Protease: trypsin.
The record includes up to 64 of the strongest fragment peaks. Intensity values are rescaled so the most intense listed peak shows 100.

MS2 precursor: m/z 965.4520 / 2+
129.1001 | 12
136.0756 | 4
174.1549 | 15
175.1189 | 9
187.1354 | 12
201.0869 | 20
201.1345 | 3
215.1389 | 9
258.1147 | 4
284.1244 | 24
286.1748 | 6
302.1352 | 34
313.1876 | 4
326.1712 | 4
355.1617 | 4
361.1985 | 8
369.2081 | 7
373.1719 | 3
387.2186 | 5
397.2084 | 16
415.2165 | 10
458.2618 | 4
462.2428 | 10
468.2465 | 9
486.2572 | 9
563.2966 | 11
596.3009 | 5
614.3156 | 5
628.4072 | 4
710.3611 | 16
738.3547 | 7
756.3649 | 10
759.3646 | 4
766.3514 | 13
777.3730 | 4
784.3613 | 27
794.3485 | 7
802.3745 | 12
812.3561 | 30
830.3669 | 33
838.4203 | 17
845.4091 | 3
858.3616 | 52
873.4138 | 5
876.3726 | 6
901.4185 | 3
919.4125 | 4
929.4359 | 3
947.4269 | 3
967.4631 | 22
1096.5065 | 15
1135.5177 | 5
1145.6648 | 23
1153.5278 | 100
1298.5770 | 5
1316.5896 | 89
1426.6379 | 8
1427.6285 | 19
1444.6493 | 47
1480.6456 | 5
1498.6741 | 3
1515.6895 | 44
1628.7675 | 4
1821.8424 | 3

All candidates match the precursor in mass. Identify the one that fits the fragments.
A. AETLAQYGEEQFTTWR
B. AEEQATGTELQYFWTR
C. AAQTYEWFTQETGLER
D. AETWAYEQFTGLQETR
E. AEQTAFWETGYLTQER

AETLAQYGEEQFTTWR, labeled A.

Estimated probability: 0.99
Explained peaks:
- 136.0756: imm(Y)
- 175.1189: y1
- 201.0869: b2
- 215.1389: internal TL
- 284.1244: b3-H2O
- 286.1748: internal TLA
- 302.1352: b3
- 313.1876: internal LAQ
- 361.1985: y2
- 397.2084: b4-H2O
- 415.2165: b4
- 458.2618: a5
- 462.2428: y3
- 468.2465: b5-H2O
- 486.2572: b5
- 563.2966: y4
- 596.3009: b6-H2O
- 614.3156: b6
- 710.3611: y5
- 759.3646: b7-H2O
- 777.3730: b7
- 838.4203: y6
- 967.4631: y7
- 1096.5065: y8
- 1135.5177: y9-H2O
- 1153.5278: y9
- 1298.5770: y10-H2O
- 1316.5896: y10
- 1426.6379: y11-H2O
- 1427.6285: y11-NH3
- 1444.6493: y11
- 1515.6895: y12
- 1628.7675: y13